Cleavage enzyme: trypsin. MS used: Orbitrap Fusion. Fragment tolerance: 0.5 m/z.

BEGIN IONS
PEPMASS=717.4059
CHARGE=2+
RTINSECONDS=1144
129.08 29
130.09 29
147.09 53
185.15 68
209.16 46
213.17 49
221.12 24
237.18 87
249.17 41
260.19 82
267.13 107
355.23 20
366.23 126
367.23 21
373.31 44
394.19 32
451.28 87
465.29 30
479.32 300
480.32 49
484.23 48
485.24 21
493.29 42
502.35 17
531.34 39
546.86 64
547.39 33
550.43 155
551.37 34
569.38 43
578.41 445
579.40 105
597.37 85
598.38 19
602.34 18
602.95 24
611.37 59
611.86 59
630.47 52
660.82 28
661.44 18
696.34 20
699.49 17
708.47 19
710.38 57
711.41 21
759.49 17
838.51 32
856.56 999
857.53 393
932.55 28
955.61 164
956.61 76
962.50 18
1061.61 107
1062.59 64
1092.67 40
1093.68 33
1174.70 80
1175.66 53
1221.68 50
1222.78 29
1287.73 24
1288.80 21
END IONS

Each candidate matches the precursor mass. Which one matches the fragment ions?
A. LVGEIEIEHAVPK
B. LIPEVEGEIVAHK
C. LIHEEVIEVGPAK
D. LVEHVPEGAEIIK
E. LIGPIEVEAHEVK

D, i.e. LVEHVPEGAEIIK. Matched b and y fragment ions: 7 for A, 5 for B, 6 for C, 21 for D and 3 for E.

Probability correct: 0.99
Annotation:
mz,ion
856.56,y8
578.41,b5
857.53,y8+i
479.32,b4
955.61,y9
550.43,a5
1061.61,b10
579.40,b5+i
451.28,a4
260.19,y2
1174.70,b11
956.61,y9+i
185.15,a2
546.86,y10^2
1062.59,b10+i
611.37,y11^2
1175.66,b11+i
147.09,y1
630.47,y6
1221.68,y11
213.17,b2
480.32,b4+i
373.31,y3
1092.67,y10
1093.68,y10+i
838.51,y8-H2O
130.09,y1-NH3
1222.78,y11+i
129.08,y1-H2O
932.55,b9
1287.73,b12
1288.80,b12+i
759.49,y7
502.35,y4